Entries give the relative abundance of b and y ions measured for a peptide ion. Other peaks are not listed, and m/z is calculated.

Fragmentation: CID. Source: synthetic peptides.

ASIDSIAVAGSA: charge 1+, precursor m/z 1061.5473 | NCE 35
[990.510, 5] [y11];[972.500, 100] [b11];[885.468, 49] [b10];[828.446, 67] [b9];[790.394, 8] [y9];[757.409, 48] [b8];
[675.367, 11] [y8];[658.341, 18] [b7];[588.335, 4] [y7];[587.304, 4] [b6];[475.251, 14] [y6];[404.214, 4] [y5]

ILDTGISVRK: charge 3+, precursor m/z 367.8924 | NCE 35
[500.271, 2] [b5];[494.793, 81] [y9^2];[489.314, 3] [y4];[438.251, 100] [y8^2];[380.737, 12] [y7^2];[330.214, 2] [y6^2];
[245.161, 2] [y4^2];[227.175, 13] [b2]

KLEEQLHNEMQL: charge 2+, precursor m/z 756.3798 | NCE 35
[1383.657, 2] [y11];[1270.573, 3] [y10];[1252.599, 16] [b10];[1141.531, 3] [y9];[1121.559, 9] [b9];[1012.488, 3] [y8];
[992.516, 5] [b8];[884.429, 5] [y7];[878.473, 15] [b7];[771.345, 10] [y6];[741.414, 9] [b6];[692.332, 31] [y11^2];
[690.832, 100] [b11^2];[635.790, 14] [y10^2];[634.286, 5] [y5];[628.330, 3] [b5];[626.803, 16] [b10^2];[561.283, 9] [b9^2];
[500.271, 3] [b4];[496.762, 3] [b8^2];[391.201, 3] [y3];[371.229, 3] [b3];[260.160, 5] [y2];[242.186, 5] [b2]